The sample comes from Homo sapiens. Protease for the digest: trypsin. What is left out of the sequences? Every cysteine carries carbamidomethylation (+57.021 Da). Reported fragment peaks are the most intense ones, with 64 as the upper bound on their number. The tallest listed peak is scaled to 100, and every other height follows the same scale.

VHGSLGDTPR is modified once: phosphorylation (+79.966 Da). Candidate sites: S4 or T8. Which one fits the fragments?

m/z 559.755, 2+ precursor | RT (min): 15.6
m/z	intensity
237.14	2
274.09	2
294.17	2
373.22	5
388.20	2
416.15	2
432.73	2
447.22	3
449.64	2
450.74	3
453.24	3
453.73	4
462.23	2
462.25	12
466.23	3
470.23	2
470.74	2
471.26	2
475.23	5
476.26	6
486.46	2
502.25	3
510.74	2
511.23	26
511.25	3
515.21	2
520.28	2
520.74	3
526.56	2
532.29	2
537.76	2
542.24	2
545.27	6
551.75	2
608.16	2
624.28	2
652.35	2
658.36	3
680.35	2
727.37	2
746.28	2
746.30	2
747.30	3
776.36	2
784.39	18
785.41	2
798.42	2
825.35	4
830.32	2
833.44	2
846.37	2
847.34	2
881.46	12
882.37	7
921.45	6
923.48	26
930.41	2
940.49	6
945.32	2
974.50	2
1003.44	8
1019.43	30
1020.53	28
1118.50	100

The peptide is VHGS[Phospho]LGDTPR, with the modification on S4. What is seen for y3 at 373.22, y5 at 545.27 and y6 at 658.36 fits S4 and does not fit T8.

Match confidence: 0.99
Annotation: y3 +TPR 373.22; y5 +GD 545.27; y6 +L 658.36; y7 +S[Phospho] 825.35; y8 +G 882.37; y9 +H 1019.43; b7 746.28; b8 +T 847.34; y4-18 470.23; y7-98 727.37; y8-98 784.39; y9-98 921.45; b5-98 476.26; precursor 1118.50